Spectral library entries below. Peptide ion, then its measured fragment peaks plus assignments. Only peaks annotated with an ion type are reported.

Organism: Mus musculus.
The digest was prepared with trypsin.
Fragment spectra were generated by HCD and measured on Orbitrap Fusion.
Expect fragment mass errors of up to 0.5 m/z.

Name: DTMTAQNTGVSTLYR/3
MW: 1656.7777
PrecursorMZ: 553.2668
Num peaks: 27
175.32 8 y1
189.37 38 a2
217.34 29 b2
321.31 6 y2-NH3
330.29 14 b3-H2O
338.39 15 y2
431.31 7 b4-H2O
432.39 11 b8^2
449.28 10 b4
451.52 24 y3
502.30 8 b5-H2O
639.43 100 y5
640.41 38 y5+i
647.15 10 y12-H2O^2
738.44 18 y6
739.44 8 y6+i
795.50 49 y7
796.45 21 y7+i
896.47 9 y8
897.50 5 y8+i
902.39 6 b9-H2O
920.38 5 b9
1010.51 11 y9
1011.50 6 y9+i
1138.53 2 y10
1139.54 1 y10+i
1209.64 1 y11
Probability: 0.99